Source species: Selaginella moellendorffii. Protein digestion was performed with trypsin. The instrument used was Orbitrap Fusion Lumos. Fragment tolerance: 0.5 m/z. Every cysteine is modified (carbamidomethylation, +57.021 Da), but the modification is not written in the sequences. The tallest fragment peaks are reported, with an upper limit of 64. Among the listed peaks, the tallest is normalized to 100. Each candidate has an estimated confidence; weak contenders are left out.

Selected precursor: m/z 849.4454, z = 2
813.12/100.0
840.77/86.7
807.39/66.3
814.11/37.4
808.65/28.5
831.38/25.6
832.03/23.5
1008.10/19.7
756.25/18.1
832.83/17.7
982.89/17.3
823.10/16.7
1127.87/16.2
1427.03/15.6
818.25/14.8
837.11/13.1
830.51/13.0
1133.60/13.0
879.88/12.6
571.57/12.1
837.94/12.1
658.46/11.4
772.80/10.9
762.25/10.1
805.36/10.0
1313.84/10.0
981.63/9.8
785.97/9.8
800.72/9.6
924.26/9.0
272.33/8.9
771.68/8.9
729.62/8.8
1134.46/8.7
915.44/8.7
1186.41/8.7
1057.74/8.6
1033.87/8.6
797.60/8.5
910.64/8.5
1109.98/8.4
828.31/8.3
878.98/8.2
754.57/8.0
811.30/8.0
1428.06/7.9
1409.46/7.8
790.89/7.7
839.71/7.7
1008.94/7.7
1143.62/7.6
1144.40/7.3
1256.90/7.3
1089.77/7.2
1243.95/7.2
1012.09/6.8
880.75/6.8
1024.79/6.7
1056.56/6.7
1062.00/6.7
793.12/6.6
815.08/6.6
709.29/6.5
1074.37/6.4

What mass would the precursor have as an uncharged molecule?
(m/z − 1.00728) × 2 = 1696.876 Da.

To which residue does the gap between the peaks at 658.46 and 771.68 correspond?
The two peaks differ by 113.22; this matches leucine or isoleucine (L/I), residue mass 113.08.

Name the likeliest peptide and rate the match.
QLSLENNQLSGEIPR (prob. 99%)

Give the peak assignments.
y2 = 272.33; y5 or b5 = 571.57; y6 = 658.46; y7-17 = 754.57; y7 = 771.68; precursor-18^2+ = 840.77; b8-17 = 910.64; y10 or b10 = 1127.87; y11 = 1256.90; b12 = 1313.84; b13 = 1427.03; b13 isotope = 1428.06

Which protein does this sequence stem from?
Leucine-rich repeat-containing N-terminal plant-type domain-containing protein (SELMODRAFT_77292, D8QTT1), residues 320 to 334.

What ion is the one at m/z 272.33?
m/z 272.33 = y2; the last 2 residues (PR), charge 1+.